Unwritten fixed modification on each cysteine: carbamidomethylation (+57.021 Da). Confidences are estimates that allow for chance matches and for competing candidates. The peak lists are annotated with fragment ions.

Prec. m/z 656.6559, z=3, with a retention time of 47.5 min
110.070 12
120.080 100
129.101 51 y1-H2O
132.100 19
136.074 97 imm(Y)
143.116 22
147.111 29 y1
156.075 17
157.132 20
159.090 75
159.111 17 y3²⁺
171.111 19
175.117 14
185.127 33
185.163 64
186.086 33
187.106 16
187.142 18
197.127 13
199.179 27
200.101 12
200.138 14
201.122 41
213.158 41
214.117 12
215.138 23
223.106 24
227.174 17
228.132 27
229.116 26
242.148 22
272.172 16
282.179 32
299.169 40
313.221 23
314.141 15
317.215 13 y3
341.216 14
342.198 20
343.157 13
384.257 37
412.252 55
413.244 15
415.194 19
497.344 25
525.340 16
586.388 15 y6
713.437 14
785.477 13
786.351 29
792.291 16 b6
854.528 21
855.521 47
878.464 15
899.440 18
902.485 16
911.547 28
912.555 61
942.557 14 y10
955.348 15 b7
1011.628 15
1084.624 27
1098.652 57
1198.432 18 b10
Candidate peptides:
1) KDIDCCYAGDIAAVVGLK - probable
Mods: only the fixed ones; Chemical formula: C84H138N22O28S2; Monoisotopic mass: 1966.9492 Da; Precursor error: -1.7 ppm; Matched intensity: 16%; Cleavages seen: 7 of 17; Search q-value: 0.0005; Measured neutral mass: 1966.946 Da

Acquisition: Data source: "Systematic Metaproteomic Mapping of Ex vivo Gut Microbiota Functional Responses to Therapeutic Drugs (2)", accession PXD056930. Ex vivo fecal microbiota cultured with drugs; proteins trypsin-digested; label-free nanoLC-MS/MS on C18 tip column, 1 h gradient, Orbitrap Exploris 480, DDA top-15 HCD. The sample: organism: human gut metagenome; material: feces (ex vivo cultured gut microbiota). For digestion, trypsin was used. Measured on Orbitrap Exploris 480 (HCD).